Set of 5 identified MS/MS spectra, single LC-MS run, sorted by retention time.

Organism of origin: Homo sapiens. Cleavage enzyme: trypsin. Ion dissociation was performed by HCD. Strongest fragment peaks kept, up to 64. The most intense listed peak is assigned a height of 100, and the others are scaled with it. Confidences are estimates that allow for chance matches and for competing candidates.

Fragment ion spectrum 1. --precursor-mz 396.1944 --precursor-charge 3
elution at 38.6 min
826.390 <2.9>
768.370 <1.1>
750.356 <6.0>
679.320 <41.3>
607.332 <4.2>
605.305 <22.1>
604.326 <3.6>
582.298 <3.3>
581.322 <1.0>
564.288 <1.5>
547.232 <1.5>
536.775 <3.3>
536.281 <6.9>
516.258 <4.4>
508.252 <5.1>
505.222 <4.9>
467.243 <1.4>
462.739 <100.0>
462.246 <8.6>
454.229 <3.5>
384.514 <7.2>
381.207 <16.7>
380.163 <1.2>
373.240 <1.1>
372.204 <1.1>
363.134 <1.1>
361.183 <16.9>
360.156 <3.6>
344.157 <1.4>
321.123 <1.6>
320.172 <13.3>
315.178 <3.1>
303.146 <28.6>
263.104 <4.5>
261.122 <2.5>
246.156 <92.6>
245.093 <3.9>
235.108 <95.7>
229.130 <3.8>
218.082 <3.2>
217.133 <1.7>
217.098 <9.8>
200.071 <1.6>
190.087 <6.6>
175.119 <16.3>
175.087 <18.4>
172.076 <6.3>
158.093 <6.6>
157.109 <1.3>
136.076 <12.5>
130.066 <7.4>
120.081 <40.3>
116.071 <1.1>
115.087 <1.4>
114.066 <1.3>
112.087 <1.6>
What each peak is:
m/z 175.119: y1
m/z 246.156: y2
m/z 361.183: y3
m/z 508.252: y4
m/z 605.305: y5
m/z 381.207: y6²⁺
m/z 462.739: y7²⁺
m/z 263.104: b2
m/z 679.320: b5
m/z 826.390: b6
m/z 157.109: y1-H2O
m/z 158.093: y1-NH3
m/z 229.130: y2-NH3
m/z 344.157: y3-NH3
m/z 454.229: y7-NH3²⁺
m/z 245.093: b2-H2O
m/z 235.108: a2
m/z 320.172: internal-YR
m/z 360.156: internal-PFN(deam)
m/z 467.243: internal-FYR
m/z 516.258: internal-RPFN(deam)
m/z 112.087: imm R-NH3
m/z 120.081: imm F
m/z 136.076: imm Y
First choice: DFYRPFN(deam)AR
Conf.: confident

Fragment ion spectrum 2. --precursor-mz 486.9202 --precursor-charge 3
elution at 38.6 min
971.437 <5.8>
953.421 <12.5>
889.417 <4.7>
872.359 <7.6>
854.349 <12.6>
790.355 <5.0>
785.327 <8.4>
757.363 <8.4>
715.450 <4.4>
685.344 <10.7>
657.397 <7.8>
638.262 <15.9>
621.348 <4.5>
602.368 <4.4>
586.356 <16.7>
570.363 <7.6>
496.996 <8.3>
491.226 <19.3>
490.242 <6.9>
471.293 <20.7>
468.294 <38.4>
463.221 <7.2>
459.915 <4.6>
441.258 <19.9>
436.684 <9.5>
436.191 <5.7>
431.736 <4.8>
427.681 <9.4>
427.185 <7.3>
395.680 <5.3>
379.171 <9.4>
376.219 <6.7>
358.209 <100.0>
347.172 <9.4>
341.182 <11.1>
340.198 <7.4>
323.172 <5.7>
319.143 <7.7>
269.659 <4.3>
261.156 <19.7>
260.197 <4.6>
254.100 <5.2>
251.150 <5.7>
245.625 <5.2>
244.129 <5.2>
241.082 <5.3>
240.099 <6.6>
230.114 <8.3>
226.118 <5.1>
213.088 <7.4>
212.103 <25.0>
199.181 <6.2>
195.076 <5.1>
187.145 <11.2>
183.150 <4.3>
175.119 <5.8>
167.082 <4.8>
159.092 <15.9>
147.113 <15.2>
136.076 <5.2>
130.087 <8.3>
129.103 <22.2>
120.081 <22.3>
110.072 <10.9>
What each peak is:
m/z 147.113: y1
m/z 261.156: y2
m/z 358.209: y3
m/z 471.293: y4
m/z 570.363: y5
m/z 657.397: y6
m/z 129.103: y1-H2O
m/z 130.087: y1-NH3
m/z 244.129: y2-NH3
m/z 340.198: y3-H2O
m/z 341.182: y3-NH3
m/z 240.099: b2-H2O
m/z 241.082: b2-NH3
m/z 490.242: b4-H2O
m/z 491.226: b4-NH3
m/z 245.625: b4-H2O²⁺
m/z 638.262: b5-NH3
m/z 319.143: b5-H2O²⁺
m/z 785.327: b6-NH3
m/z 872.359: b7-NH3
m/z 436.191: b7-H2O²⁺
m/z 436.684: b7-NH3²⁺
m/z 971.437: b8-NH3
m/z 230.114: a2
m/z 212.103: internal-PN
m/z 251.150: internal-LH
m/z 110.072: imm H
m/z 120.081: imm F
First choice: QELHM(ox)FSVIPNK
Conf.: confident

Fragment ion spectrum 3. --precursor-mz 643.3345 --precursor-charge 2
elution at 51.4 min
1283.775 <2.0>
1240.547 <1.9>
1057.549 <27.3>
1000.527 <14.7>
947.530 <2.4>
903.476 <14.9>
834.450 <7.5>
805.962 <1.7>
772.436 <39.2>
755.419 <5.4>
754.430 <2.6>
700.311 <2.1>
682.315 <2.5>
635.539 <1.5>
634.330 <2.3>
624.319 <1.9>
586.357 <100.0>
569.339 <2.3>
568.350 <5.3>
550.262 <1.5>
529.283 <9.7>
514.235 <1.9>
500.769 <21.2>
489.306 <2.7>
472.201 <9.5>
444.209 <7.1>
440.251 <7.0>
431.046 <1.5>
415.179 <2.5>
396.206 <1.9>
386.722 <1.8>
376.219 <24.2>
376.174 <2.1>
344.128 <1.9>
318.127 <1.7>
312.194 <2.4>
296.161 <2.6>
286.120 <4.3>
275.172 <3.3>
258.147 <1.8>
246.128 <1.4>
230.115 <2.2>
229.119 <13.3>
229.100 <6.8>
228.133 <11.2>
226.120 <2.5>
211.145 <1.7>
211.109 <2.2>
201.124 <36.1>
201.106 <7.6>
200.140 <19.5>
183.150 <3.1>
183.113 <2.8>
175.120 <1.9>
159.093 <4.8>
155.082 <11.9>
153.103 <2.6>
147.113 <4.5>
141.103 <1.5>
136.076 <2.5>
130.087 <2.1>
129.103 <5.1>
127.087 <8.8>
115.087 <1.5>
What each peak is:
m/z 147.113: y1
m/z 275.172: y2
m/z 376.219: y3
m/z 489.306: y4
m/z 586.357: y5
m/z 772.436: y6
m/z 386.722: y6²⁺
m/z 903.476: y7
m/z 1000.527: y8
m/z 500.769: y8²⁺
m/z 1057.549: y9
m/z 529.283: y9²⁺
m/z 229.119: b2
m/z 514.235: b5
m/z 700.311: b6
m/z 129.103: y1-H2O
m/z 130.087: y1-NH3
m/z 568.350: y5-H2O
m/z 754.430: y6-H2O
m/z 211.109: b2-H2O
m/z 201.124: a2
m/z 258.147: a3
m/z 634.330: precursor-H2O²⁺
m/z 127.087: internal-GP-CO
m/z 155.082: internal-GP
m/z 183.150: internal-PI-CO
m/z 201.106: internal-PM-CO
m/z 211.145: internal-PI
m/z 229.100: internal-PM
m/z 230.115: internal-TQ
m/z 286.120: internal-GPM
m/z 312.194: internal-PIT
m/z 318.127: internal-MW
m/z 415.179: internal-PMW
m/z 440.251: internal-PITQ
m/z 472.201: internal-GPMW
m/z 159.093: imm W
First choice: N(deam)LGPMWPITQK
Conf.: confident

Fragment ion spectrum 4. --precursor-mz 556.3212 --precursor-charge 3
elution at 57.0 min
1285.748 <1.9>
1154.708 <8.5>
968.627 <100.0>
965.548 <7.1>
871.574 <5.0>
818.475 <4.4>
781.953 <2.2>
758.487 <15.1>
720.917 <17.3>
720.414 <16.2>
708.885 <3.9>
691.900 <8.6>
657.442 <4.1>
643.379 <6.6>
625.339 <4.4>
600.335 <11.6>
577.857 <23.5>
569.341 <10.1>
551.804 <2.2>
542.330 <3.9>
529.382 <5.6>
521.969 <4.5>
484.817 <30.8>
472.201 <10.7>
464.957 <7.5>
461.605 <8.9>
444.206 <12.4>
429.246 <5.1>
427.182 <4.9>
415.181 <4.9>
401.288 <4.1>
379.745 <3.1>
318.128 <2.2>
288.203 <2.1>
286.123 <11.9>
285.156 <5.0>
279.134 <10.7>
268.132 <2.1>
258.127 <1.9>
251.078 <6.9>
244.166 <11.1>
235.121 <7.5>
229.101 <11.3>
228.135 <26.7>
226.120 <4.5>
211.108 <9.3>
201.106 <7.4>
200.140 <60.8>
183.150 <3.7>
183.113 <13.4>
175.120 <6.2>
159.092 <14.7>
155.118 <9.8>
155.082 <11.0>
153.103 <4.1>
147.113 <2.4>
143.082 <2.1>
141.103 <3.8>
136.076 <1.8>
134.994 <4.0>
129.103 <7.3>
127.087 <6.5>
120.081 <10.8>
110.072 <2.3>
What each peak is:
m/z 175.120: y1
m/z 288.203: y2
m/z 401.288: y3
m/z 529.382: y4
m/z 657.442: y5
m/z 758.487: y6
m/z 379.745: y6²⁺
m/z 871.574: y7
m/z 968.627: y8
m/z 484.817: y8²⁺
m/z 1154.708: y9
m/z 577.857: y9²⁺
m/z 1285.748: y10
m/z 643.379: y10²⁺
m/z 691.900: y11²⁺
m/z 461.605: y11³⁺
m/z 720.414: y12²⁺
m/z 228.135: b2
m/z 285.156: b3
m/z 569.341: y9-NH3²⁺
m/z 211.108: b2-NH3
m/z 268.132: b3-NH3
m/z 200.140: a2
m/z 127.087: internal-GP-CO
m/z 155.082: internal-GP
m/z 201.106: internal-PM-CO
m/z 229.101: internal-PM
m/z 286.123: internal-GPM
m/z 318.128: internal-MW
m/z 415.181: internal-PMW
m/z 472.201: internal-GPMW
m/z 159.092: imm W
m/z 720.917: y12²⁺+i
First choice: NLGPMWPITQKILR
Conf.: confident

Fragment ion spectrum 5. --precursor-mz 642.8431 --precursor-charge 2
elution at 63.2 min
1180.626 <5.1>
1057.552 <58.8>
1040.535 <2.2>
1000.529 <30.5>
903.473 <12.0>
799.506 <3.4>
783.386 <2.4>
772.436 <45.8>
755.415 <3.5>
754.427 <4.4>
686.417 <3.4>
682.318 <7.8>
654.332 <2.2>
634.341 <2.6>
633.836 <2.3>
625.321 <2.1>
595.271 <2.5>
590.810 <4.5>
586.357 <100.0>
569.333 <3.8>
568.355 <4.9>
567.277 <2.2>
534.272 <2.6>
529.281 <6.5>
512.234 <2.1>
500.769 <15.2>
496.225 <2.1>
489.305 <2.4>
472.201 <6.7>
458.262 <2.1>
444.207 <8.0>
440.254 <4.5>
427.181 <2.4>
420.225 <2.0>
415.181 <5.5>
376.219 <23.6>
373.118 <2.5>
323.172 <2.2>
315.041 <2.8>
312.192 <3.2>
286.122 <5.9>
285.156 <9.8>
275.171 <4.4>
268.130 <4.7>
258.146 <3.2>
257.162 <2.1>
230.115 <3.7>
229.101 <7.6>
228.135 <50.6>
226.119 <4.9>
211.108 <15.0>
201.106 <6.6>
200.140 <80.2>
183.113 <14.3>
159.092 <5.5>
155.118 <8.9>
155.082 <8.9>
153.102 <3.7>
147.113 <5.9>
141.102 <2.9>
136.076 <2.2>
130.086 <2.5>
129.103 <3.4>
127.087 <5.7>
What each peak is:
m/z 147.113: y1
m/z 275.171: y2
m/z 376.219: y3
m/z 489.305: y4
m/z 586.357: y5
m/z 772.436: y6
m/z 903.473: y7
m/z 1000.529: y8
m/z 500.769: y8²⁺
m/z 1057.552: y9
m/z 529.281: y9²⁺
m/z 228.135: b2
m/z 285.156: b3
m/z 129.103: y1-H2O
m/z 130.086: y1-NH3
m/z 258.146: y2-NH3
m/z 569.333: y5-NH3
m/z 754.427: y6-H2O
m/z 755.415: y6-NH3
m/z 211.108: b2-NH3
m/z 268.130: b3-NH3
m/z 496.225: b5-NH3
m/z 200.140: a2
m/z 257.162: a3
m/z 633.836: precursor-H2O²⁺
m/z 127.087: internal-GP-CO
m/z 155.082: internal-GP
m/z 201.106: internal-PM-CO
m/z 229.101: internal-PM
m/z 230.115: internal-TQ
m/z 286.122: internal-GPM
m/z 312.192: internal-PIT
m/z 415.181: internal-PMW
m/z 440.254: internal-PITQ
m/z 472.201: internal-GPMW
m/z 512.234: internal-PMWP
m/z 625.321: internal-PMWPI
m/z 159.092: imm W
m/z 634.341: precursor-H2O²⁺+i
First choice: NLGPMWPITQK
Conf.: confident